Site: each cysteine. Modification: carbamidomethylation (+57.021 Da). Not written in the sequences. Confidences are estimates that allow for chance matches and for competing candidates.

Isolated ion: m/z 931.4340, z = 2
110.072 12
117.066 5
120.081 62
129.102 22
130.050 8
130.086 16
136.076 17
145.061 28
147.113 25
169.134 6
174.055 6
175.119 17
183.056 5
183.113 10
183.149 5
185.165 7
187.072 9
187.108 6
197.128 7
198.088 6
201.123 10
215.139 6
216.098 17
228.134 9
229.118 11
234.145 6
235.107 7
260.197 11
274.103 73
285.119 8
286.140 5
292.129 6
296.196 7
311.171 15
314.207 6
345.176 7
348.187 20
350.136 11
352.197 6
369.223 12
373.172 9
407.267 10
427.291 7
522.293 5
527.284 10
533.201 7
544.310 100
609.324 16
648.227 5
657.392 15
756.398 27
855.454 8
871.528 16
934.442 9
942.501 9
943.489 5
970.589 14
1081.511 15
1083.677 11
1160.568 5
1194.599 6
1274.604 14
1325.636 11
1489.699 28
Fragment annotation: 175.119 is y(1)+, 369.223 is y(3)+, 934.442 is y(7)+, 1081.511 is y(8)+, 1194.599 is y(9)+, 1325.636 is y(10)+, 216.098 is b(2)+, 352.197 is y(3)-NH3+, 198.088 is b(2)-H2O+, 285.119 is b(3)-H2O+, 120.081 is immonium F, 136.076 is immonium Y
What it could be:
  TNSAYMLFYEWSPPR: high, 99%
Molecular formula: C87H120N20O24S
Calculated monoisotopic mass: 1860.8505 Da
Precursor error: +1.6 ppm
Matched intensity: 21%
Cleavages seen: 7 of 14
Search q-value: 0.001
Precursor neutral mass: 1860.853 Da
Order not fixed by the main ion series: T1-N2, S3-Y5, Y9-S12

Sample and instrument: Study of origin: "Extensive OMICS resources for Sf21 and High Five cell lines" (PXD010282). Species in the dataset: Spodoptera frugiperda and Trichoplusia ni. Conditions of this sample: strain: Sf21; material: cells; extract: tryptic peptides, high pH reversed-phase prefractionated; method: MaxQuant Andromeda peak list, HCD FTMS. Proteolysis: trypsin. Note that fragments of known charge are reported as if singly charged.